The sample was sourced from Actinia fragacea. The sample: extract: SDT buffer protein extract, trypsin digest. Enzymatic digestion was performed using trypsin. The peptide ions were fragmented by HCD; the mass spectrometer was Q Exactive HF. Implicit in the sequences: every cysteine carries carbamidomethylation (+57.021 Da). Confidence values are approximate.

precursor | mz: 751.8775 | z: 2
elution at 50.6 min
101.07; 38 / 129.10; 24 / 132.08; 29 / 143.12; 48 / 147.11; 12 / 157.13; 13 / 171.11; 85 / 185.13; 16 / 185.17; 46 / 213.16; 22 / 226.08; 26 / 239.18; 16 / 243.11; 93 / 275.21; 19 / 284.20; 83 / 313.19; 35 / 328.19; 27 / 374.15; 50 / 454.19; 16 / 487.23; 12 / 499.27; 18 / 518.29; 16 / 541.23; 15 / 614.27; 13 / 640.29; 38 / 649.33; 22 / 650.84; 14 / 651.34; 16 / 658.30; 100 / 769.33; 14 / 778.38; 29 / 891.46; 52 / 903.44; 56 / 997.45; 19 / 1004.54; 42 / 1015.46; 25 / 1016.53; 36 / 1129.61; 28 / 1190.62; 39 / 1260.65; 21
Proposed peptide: NQMLLGDDNEIIK
Probability correct: 0.90
PTMs: none; Precursor error: -2.8 ppm; Share of listed intensity explained: 36%; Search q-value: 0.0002; Neutral mass: 1501.740 Da
Annotation: 101.07 = immonium Q | 129.10 = y1-H2O | 147.11 = y1 | 226.08 = b2-NH3 | 243.11 = b2 | 284.20 = int. LLG | 374.15 = b3 | 487.23 = b4 | 903.44 = y8 | 1016.53 = y9 | 1129.61 = y10 | 1260.65 = y11